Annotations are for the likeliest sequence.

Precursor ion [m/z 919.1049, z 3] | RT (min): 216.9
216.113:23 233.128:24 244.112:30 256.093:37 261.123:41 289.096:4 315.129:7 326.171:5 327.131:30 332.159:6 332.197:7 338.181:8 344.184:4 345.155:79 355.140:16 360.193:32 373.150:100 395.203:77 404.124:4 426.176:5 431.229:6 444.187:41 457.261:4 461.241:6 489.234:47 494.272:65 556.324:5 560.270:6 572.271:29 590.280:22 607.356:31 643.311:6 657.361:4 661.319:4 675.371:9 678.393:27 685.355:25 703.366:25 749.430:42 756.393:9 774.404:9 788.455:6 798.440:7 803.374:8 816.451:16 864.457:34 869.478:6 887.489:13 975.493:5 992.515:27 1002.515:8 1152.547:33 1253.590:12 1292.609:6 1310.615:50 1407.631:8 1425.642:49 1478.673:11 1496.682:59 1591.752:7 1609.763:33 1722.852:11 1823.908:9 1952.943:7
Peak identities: y2 (338.181); y3 (395.203); y4 (494.272); y5 (607.356); y6 (678.393); y7 (749.430); y8 (864.457); y9 (992.515); y10 (1152.547); y11 (1253.590); y12 (1310.615); y13 (1425.642); y14 (1496.682); y15 (1609.763); y16 (1722.852); y17 (1823.908); y18 (1952.943); b3 (373.150); b4 (444.187); b7 (803.374); y9-NH3 (975.493); y12-H2O (1292.609); y13-H2O (1407.631); y14-H2O (1478.673); y15-H2O (1591.752); b3-H2O (355.140); b4-H2O (426.176); a3 (345.155); int(PY-CO) (233.128); int(PY) (261.123); int(C(cam)Q) (289.096); int(QDA) (315.129); int(ETL-H2O) (326.171); int(APY) (332.159); int(ETL) (344.184); int(PYV) (360.193); int(C(cam)QD) (404.124); int(APYV) (431.229); int(PYVE) (489.234); int(PYVET) (590.280); int(PYVETL) (703.366)
Candidate: (ac)-SGWAPYVETLLADGTC(cam)QDAAIVGYR
Confidence in the match: 99%
Calculated monoisotopic mass: 2754.2959 Da
Precursor mass error: -1.1 ppm
Share of listed intensity explained: 78%
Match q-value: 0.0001
Observed mass: 2754.293 Da

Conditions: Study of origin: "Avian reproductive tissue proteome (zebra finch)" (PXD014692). The sample originates from Taeniopygia guttata. Sample conditions: run type: fraction series; extract: RIPA buffer protein extract, SDS-PAGE in-gel tryptic digest. Enzymatic digestion was performed using trypsin. The peptide ions were fragmented by HCD; the mass spectrometer was Q Exactive.